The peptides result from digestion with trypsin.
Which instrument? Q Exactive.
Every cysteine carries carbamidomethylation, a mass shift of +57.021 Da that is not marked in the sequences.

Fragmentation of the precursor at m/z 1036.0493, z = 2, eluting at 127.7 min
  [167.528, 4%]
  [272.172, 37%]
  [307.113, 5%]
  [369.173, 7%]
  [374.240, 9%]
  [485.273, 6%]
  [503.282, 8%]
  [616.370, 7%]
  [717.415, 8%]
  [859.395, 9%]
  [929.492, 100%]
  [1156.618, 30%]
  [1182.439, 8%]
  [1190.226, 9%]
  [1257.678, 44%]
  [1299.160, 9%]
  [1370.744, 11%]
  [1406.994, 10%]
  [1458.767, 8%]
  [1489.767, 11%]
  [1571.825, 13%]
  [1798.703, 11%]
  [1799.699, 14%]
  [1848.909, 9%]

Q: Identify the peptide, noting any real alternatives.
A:
#1 LGLSENSLTNLPDTLENLK (secure)

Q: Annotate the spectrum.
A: y3 = 374.240; y4 = 503.282; y5 = 616.370; y6 = 717.415; y8 = 929.492; y10 = 1156.618; y11 = 1257.678; y12 = 1370.744; y14 = 1571.825; y4-H2O = 485.273